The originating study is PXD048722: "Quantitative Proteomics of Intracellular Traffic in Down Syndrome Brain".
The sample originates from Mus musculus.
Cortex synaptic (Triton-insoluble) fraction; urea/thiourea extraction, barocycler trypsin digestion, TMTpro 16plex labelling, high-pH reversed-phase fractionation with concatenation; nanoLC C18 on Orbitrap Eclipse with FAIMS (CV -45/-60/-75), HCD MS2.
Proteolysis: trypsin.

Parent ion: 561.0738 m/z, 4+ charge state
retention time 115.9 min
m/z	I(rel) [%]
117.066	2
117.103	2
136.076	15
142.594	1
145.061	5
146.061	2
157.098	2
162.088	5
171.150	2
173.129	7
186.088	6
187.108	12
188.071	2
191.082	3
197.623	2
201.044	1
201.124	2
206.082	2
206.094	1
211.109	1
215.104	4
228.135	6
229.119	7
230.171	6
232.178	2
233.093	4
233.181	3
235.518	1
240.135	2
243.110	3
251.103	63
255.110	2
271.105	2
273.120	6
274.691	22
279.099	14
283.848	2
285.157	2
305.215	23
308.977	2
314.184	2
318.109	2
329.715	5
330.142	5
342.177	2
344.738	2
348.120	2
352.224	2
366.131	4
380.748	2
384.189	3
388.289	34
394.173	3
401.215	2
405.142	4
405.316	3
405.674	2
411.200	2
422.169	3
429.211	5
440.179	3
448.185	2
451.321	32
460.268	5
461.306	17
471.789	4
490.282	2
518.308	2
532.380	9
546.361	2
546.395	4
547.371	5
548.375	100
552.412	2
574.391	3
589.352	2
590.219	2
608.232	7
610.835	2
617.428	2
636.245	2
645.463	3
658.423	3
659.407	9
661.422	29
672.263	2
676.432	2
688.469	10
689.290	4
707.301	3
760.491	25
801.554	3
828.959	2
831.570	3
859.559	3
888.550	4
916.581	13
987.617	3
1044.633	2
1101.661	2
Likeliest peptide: DYSGQGVVK(+304.21)LDVQPK(+304.21)
Confidence in the match: 0.99
Elemental formula: C88[13C]14H167N21[15N]4O30 | Monoisotopic mass: 2240.2662 Da | Precursor error: -0.0 ppm | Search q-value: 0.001 | Source protein: WD repeat-containing protein 1 (Wdr1, O88342) | Taxon: Mus musculus | Observed mass: 2240.266 Da
Fragment annotation: y1 (451.321); y2 (548.375); y2^2 (274.691); y3 (676.432); b2 (279.099); b3 (366.131); b6 (608.232); b7 (707.301); y3-18 (658.423); y3-17 (659.407); b3-18 (348.120); b4-18 (405.142); b6-18 (590.219); b7-18 (689.290); b9-18^2 (610.835); a2 (251.103); internal SG-28 (117.066); internal SG (145.061); internal GV (157.098); internal GQ (186.088); internal DV-28 (187.108); internal LD-28 (201.124); internal DV (215.104); internal VQ (228.135); internal LD (229.119); internal GQG (243.110); internal SGQ-18 (255.110); internal SGQ (273.120); internal QGV (285.157); internal SGQG (330.142); internal GQGV (342.177); internal VK(+304.21) (532.380); internal K(+304.21)L (546.395); internal VK(+304.21)L (645.463); internal K(+304.21)LD (661.422); internal GVVK(+304.21) (688.469); internal VK(+304.21)LD (760.491); Imm-Y (136.076); cleaved tag (305.215)